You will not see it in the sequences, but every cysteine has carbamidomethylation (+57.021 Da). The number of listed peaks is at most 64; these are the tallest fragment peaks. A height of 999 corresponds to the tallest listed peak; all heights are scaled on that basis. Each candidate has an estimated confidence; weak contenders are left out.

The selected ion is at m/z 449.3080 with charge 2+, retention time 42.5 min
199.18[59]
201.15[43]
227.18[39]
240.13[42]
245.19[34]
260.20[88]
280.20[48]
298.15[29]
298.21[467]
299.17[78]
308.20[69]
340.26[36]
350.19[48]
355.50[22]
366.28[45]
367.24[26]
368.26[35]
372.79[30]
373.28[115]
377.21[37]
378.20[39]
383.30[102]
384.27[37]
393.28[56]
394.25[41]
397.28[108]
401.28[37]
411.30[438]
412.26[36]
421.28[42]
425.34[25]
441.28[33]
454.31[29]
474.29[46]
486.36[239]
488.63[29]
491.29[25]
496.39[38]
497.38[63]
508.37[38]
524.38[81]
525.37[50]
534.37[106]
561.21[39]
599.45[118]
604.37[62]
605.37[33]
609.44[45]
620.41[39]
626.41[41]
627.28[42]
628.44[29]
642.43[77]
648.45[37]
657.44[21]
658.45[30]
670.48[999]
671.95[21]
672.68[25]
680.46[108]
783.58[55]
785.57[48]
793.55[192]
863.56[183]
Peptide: NLAILLLK
Conf.: 0.99
Error: -4.9 ppm
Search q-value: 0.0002
Observed mass: 896.601 Da
Peak assignments:
260.20,y2
298.21,internal-LAI
299.17,b3
340.26,internal-ILL
373.28,y3
411.30,internal-LAIL
486.36,y4
599.45,y5
620.41,b6-H2O
670.48,y6
783.58,y7

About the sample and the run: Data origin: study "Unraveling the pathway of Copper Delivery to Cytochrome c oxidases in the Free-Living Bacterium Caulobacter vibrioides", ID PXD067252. Biological source: Caulobacter vibrioides NA1000. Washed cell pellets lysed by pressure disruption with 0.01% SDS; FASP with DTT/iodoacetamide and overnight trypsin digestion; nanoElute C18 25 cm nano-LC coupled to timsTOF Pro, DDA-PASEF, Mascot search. Experimental condition: strain: NA1000; material: whole cells. Digestion of the proteins employed trypsin. Spectrometer: timsTOF Pro.